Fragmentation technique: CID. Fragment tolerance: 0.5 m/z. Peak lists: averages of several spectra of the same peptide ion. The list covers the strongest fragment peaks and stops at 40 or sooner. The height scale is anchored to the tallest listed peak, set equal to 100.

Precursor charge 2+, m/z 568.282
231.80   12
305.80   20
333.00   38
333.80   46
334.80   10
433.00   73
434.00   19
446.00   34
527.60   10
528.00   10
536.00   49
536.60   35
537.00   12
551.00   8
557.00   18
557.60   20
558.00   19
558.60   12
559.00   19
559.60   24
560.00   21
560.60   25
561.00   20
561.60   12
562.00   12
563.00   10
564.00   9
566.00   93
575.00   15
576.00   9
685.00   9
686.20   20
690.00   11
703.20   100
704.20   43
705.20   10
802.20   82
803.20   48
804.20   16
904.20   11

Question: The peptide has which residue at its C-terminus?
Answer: Arginine, i.e. R.

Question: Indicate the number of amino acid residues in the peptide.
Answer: 9 residues in total.

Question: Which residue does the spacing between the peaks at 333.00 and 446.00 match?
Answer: With a residue mass of 113.08, leucine or isoleucine (L/I) matches the gap of 113.00.

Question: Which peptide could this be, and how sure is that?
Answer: M[Oxidation]WVQEITGR
Conf.: firm, 99%
Not ruled out: n/a

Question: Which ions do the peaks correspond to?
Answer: 231.80 (y2) | 333.00 (y3) | 333.80 (b2) | 433.00 (b3) | 434.00 (b3 M+1) | 446.00 (y4) | 575.00 (y5) | 690.00 (b5) | 703.20 (y6) | 704.20 (y6 M+1) | 802.20 (y7) | 904.20 (b7)